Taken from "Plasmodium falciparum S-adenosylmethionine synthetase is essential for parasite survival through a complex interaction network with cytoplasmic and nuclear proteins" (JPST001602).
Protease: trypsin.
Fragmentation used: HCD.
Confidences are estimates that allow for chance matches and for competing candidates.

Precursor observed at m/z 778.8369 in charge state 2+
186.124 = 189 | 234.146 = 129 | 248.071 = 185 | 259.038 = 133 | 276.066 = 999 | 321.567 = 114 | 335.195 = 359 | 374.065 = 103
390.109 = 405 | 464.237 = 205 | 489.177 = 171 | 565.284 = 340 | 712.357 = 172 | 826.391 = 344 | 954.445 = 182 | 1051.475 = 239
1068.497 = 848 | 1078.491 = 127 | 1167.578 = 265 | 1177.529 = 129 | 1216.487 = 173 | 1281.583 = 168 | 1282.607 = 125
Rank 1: DC[+57.0215]NVNQNFTETSK - 99%
Mods: carbamidomethylation on C2
Mass error: +1.3 ppm
Bonds covered: 10 of 12
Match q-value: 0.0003
Stretches of unproven order: D1-C2, S12-K13
What each peak is:
- 234.146: y2
- 248.071: a2
- 276.066: b2
- 335.195: y3
- 390.109: b3
- 464.237: y4
- 489.177: b4
- 565.284: y5
- 712.357: y6
- 826.391: y7
- 954.445: y8
- 1051.475: y9-NH3
- 1068.497: y9
- 1167.578: y10